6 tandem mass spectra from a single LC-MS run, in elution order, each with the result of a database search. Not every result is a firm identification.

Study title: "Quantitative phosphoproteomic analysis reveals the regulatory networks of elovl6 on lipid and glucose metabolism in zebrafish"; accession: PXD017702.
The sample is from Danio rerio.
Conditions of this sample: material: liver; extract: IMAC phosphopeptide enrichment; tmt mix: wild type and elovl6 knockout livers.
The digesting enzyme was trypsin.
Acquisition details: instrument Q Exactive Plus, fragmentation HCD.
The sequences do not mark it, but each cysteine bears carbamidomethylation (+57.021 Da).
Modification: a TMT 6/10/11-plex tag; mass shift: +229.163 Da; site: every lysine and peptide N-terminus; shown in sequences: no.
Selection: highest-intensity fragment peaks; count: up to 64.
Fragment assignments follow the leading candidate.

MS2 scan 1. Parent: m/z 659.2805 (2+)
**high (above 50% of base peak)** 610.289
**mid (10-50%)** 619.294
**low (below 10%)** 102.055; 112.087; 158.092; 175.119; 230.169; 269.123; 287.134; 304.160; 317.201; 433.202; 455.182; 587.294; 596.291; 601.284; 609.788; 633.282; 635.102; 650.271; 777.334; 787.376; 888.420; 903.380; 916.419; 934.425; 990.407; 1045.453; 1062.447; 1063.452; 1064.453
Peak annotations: 175.119 y1, 304.160 y2, 433.202 y3, 633.282 y5, 777.334 y7, 317.201 b1, 158.092 y1-NH3, 287.134 y2-NH3, 903.380 y9-H3PO4, 587.294 b5-H3PO4, 787.376 b7-H3PO4, 916.419 b8-H3PO4, 1045.453 b9-H3PO4, 610.289 p-H3PO4++, 650.271 p-H2O++, 102.055 immonium E, 112.087 immonium R-NH3, 230.169 tag ion
Matches:
1. SGS[Phospho]GSAEEER - 0.90
2. SGSGS[Phospho]AEEER - 0.05
These differ only in where the modification sits.
Mods: phosphorylation on S3
Precursor error: +1.2 ppm
Observed mass: 1316.546 Da

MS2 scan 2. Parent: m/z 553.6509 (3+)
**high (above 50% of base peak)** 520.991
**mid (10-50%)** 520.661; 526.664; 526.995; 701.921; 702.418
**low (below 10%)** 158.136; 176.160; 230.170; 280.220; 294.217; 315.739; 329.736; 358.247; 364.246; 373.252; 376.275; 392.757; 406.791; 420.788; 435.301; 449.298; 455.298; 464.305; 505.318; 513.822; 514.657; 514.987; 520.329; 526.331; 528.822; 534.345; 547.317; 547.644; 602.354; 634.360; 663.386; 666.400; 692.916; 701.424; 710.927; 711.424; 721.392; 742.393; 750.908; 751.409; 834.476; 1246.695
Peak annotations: 376.275 y1, 505.318 y2, 634.360 y3, 721.392 y4, 834.476 y5, 294.217 b1++, 329.736 b2++, 364.246 b3-H3PO4++, 420.788 b4-H3PO4++, 464.305 b5-H3PO4++, 528.822 b6-H3PO4++, 520.991 p-H3PO4+++, 547.644 p-H2O+++, 230.170 tag ion
Matches:
1. KAS[Phospho]ISEEK - 0.99
Mods: phosphorylation on S3
Precursor error: +2.9 ppm
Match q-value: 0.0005
Observed mass: 1657.931 Da

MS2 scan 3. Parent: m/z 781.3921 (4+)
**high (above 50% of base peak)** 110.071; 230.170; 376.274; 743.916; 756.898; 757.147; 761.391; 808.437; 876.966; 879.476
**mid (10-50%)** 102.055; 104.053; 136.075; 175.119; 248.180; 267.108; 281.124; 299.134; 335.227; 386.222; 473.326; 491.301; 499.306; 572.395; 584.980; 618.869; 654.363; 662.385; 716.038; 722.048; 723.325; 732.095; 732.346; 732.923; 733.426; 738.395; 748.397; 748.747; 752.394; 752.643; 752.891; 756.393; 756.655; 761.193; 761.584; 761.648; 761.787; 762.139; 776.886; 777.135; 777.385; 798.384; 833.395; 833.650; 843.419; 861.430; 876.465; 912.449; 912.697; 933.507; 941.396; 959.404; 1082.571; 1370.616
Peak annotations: 376.274 y1, 491.301 y2, 654.363 y3, 879.476 y5, 618.869 y6++, 662.385 y7++, 743.916 y8++, 808.437 y9++, 876.966 y10++, 584.980 y10+++, 933.507 y11++, 1082.571 y14++, 722.048 y14+++, 959.404 b7, 1370.616 b11, 386.222 b2-H3PO4, 499.306 b3-H3PO4, 723.325 b5-H2O, 861.430 b7-H3PO4, 941.396 b7-H2O, 756.898 p-H3PO4++++, 776.886 p-H2O++++, 777.135 p-NH3++++, 267.108 internal HE, 281.124 internal PSN-H2O, 299.134 internal PSN, 102.055 immonium E, 104.053 immonium M, 110.071 immonium H, 136.075 immonium Y, 230.170 tag ion, 757.147 p-H3PO4++++ iso1, 777.385 p-NH3++++ iso1
Matches:
1. SS[Phospho]LGSMSPSNLHEYSKPQYDK - 0.65
2. S[Phospho]SLGSMSPSNLHEYSKPQYDK - 0.30
These differ only in where the modification sits.
Observed mass: 3121.539 Da

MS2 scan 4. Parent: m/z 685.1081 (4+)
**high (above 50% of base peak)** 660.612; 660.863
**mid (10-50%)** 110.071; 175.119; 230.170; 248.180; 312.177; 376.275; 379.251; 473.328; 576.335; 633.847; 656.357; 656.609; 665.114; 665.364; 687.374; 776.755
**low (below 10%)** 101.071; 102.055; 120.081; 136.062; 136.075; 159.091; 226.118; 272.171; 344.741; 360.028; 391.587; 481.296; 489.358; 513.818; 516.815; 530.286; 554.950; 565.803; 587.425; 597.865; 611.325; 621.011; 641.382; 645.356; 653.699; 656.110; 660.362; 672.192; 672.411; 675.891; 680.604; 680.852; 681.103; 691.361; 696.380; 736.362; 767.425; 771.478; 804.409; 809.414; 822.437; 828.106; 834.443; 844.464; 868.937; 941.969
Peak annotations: 175.119 y1, 312.177 y2, 611.325 y5, 576.335 y10++, 633.847 y11++, 691.361 y12++, 804.409 y14++, 941.969 y17++, 344.741 b2++, 530.286 b5++, 565.803 b6++, 736.362 b9++, 809.414 b18+++, 379.251 b3-H3PO4++, 481.296 b5-H3PO4++, 516.815 b6-H3PO4++, 687.374 b9-H3PO4++, 660.612 p-H3PO4++++, 680.604 p-H2O++++, 680.852 p-NH3++++, 226.118 internal GAP, 102.055 immonium E, 110.071 immonium H, 120.081 immonium F, 230.170 tag ion, 660.863 p-H3PO4++++ iso1, 681.103 p-NH3++++ iso1
Matches:
1. TKS[Phospho]FGAPEDDRISALIGEHR - 0.95
2. T[Phospho]KSFGAPEDDRISALIGEHR - 0.05
These differ only in where the modification sits.
Mods: phosphorylation on S3
Precursor error: +1.1 ppm
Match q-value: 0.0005
Observed mass: 2736.403 Da

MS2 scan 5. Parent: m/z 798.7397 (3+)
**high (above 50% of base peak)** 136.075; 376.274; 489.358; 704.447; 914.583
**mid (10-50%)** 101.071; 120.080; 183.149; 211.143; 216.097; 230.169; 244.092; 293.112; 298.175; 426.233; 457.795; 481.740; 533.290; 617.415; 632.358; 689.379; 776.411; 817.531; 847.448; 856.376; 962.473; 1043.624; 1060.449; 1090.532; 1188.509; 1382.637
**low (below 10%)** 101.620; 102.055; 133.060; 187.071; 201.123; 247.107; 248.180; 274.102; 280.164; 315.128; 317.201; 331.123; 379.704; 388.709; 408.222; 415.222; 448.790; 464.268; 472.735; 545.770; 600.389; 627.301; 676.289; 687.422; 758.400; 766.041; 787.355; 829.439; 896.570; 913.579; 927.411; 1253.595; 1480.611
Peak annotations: 376.274 y1, 489.358 y2, 617.415 y3, 704.447 y4, 817.531 y5, 914.583 y6, 457.795 y6++, 1043.624 y7, 317.201 b1, 464.268 b2, 787.355 b5, 1060.449 b8, 1188.509 b9, 1480.611 b11, 600.389 y3-NH3, 687.422 y4-NH3, 896.570 y6-H2O, 448.790 y6-H2O++, 533.290 b3-H3PO4, 632.358 b4-H3PO4, 689.379 b5-H3PO4, 776.411 b6-H3PO4, 856.376 b6-H2O, 847.448 b7-H3PO4, 927.411 b7-H2O, 962.473 b8-H3PO4, 1090.532 b9-H3PO4, 1253.595 b10-H3PO4, 1382.637 b11-H3PO4, 183.149 internal PL-CO, 187.071 internal AD, 201.123 internal LS, 211.143 internal PL, 216.097 internal SQ, 244.092 internal DQ, 274.102 internal SAD, 280.164 internal PLS-H2O, 293.112 internal YE, 298.175 internal PLS, 315.128 internal ADQ, 331.123 internal GSAD, 426.233 internal PLSQ, 101.071 immonium Q, 102.055 immonium E, 120.080 immonium F, 136.075 immonium Y, 230.169 tag ion
Matches:
1. SFS[Phospho]VGSADQYEPLSQIK - 0.99
Mods: phosphorylation on S3
Precursor error: +2.1 ppm
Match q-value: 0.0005
Observed mass: 2393.197 Da

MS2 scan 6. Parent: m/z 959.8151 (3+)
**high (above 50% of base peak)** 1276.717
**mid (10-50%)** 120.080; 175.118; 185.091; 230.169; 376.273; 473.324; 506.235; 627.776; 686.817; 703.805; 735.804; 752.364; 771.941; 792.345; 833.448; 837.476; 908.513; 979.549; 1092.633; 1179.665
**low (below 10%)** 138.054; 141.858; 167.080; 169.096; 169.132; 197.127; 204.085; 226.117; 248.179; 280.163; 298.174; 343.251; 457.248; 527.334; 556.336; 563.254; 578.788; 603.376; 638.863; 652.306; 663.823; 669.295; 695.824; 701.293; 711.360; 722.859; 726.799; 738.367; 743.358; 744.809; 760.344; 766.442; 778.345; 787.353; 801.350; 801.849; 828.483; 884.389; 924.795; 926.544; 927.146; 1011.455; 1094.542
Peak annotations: 175.118 y1, 603.376 y5, 766.442 y6, 837.476 y7, 908.513 y8, 979.549 y9, 1092.633 y10, 1179.665 y11, 1276.717 y12, 638.863 y12++, 1011.455 b6, 506.235 b6++, 563.254 b7++, 627.776 b8++, 701.293 b9++, 744.809 b10++, 801.350 b11++, 556.336 b3-H3PO4, 457.248 b6-H3PO4++, 578.788 b8-H3PO4++, 652.306 b9-H3PO4++, 695.824 b10-H3PO4++, 735.804 b10-H2O++, 752.364 b11-H3PO4++, 792.345 b11-H2O++, 884.389 b13-H2O++, 927.146 p-H3PO4+++, 167.080 internal PS-H2O, 185.091 internal PS, 280.163 internal SLP-H2O, 298.174 internal SLP, 230.169 tag ion, 801.849 b11++ iso1
Matches:
1. TRS[Phospho]LEDNEM[Oxidation]SLPSIAAAYTTILR - 0.70
2. T[Phospho]RSLEDNEM[Oxidation]SLPSIAAAYTTILR - 0.30
These differ only in where the modification sits.
Observed mass: 2876.423 Da